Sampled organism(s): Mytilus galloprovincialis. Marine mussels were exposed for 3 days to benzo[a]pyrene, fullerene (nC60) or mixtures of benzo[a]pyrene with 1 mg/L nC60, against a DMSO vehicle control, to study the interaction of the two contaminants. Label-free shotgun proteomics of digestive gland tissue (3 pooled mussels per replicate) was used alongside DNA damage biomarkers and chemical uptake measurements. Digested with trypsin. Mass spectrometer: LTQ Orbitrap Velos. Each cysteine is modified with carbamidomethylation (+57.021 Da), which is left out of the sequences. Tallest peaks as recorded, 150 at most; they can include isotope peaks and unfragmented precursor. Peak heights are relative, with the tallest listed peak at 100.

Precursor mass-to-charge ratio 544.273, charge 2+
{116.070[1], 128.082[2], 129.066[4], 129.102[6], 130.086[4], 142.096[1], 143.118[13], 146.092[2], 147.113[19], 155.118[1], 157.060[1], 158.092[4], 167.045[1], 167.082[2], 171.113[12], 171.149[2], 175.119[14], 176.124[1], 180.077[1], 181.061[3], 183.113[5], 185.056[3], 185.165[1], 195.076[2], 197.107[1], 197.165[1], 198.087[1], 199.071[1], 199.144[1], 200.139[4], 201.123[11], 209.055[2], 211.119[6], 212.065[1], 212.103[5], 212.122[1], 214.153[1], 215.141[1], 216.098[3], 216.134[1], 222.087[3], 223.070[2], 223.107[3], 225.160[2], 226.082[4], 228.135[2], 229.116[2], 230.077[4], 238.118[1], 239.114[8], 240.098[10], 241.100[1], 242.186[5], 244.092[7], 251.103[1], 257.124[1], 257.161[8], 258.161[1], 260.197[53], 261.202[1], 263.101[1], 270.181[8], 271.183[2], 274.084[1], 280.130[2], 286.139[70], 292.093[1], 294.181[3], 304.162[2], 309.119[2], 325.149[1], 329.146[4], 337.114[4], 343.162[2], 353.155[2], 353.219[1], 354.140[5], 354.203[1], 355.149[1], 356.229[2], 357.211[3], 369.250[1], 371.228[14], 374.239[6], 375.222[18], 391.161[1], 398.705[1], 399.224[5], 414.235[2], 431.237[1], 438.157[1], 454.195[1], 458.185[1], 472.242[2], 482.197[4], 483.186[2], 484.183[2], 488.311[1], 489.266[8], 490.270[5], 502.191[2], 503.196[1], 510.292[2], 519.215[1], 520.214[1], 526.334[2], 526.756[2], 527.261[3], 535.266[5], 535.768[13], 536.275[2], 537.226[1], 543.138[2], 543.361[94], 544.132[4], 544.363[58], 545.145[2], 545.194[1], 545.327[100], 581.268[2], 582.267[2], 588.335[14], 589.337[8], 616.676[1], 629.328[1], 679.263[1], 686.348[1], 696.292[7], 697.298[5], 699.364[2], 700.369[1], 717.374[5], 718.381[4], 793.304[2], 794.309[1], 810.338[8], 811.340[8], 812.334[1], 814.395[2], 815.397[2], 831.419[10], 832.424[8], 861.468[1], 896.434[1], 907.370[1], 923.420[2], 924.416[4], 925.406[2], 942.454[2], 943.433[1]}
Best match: QQNEVDNLK (prob. 99%)
Modified residues: none
Chemical formula: C44H74N14O18
Monoisotopic mass: 1086.5306 Da
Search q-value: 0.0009
Organism: Mytilus galloprovincialis
Neutral mass: 1086.531 Da
Order taken from the database: none
Interpreted peaks: {"260.197": "y2", "147.113": "y1", "588.335": "y5", "240.098": "b2-NH3", "831.419": "y7", "489.266": "y4", "810.338": "b7-H2O", "832.424": "y7 isotope", "239.114": "b2-H2O", "589.337": "y5 isotope", "811.340": "b7-H2O isotope", "696.292": "b6-H2O", "374.239": "y3", "129.102": "y1-H2O", "490.270": "y4 isotope", "354.140": "b3-NH3", "697.298": "b6-H2O isotope", "535.266": "p-H2O^2+", "242.186": "y2-H2O", "717.374": "y6", "130.086": "y1-NH3", "482.197": "b4-H2O", "718.381": "y6 isotope", "329.146": "int. VDN", "357.211": "y3-NH3", "356.229": "y3-H2O", "581.268": "b5-H2O", "353.155": "b3-H2O", "483.186": "b4-NH3", "923.420": "b8-H2O", "472.242": "y4-NH3", "814.395": "y7-NH3", "699.364": "y6-H2O", "343.162": "int. NEV", "582.267": "b5-H2O isotope", "815.397": "y7-NH3 isotope", "942.454": "y8-NH3", "241.100": "b2-NH3 isotope", "261.202": "y2 isotope", "700.369": "y6-H2O isotope", "257.124": "b2", "325.149": "int. NEV-H2O", "458.185": "int. NEVD"}